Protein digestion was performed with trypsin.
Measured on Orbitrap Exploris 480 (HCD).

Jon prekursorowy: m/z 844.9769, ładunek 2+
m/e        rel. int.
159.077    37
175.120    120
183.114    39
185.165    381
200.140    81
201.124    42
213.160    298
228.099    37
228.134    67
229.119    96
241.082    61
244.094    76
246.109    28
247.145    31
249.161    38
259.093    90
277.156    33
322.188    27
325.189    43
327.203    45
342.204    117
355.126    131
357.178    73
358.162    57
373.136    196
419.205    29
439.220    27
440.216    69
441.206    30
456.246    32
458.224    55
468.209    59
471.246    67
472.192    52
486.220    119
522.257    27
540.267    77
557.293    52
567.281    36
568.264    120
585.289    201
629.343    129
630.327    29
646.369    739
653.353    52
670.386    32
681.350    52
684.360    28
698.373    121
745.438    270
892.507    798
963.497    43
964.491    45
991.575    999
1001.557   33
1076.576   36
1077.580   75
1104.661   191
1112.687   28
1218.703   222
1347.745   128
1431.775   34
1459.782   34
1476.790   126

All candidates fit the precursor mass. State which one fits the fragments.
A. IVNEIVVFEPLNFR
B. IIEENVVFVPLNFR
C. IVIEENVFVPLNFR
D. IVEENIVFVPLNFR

Answer: D, IVEENIVFVPLNFR. Per candidate, the matched b and y ions number 7 for A, 7 for B, 9 for C and 15 for D.

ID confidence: 99%
Assignments: 175.120 [y(1)] | 185.165 [a(2)] | 200.140 [internal-NI-28] | 201.124 [internal-VE-28] | 213.160 [b(2)] | 228.134 [internal-NI] | 229.119 [internal-VE] | 241.082 [internal-EE-18] | 244.094 [internal-EN] | 247.145 [internal-VF] | 259.093 [internal-EE] | 322.188 [y(2)] | 325.189 [internal-PLN] | 327.203 [internal-NIV] | 342.204 [b(3)] | 355.126 [internal-EEN-18] | 357.178 [internal-ENI] | 358.162 [internal-VEE] | 373.136 [internal-EEN] | 419.205 [y(3)-17] | 456.246 [internal-ENIV] | 471.246 [b(4)] | 486.220 [internal-EENI] | 557.293 [a(5)] | 567.281 [b(5)-18] | 568.264 [b(5)-17] | 585.289 [b(5)] | 629.343 [y(5)-17] | 646.369 [y(5)] | 681.350 [b(6)-17] | 698.373 [b(6)] | 745.438 [y(6)] | 892.507 [y(7)] | 991.575 [y(8)] | 1104.661 [y(9)] | 1218.703 [y(10)] | 1347.745 [y(11)] | 1476.790 [y(12)]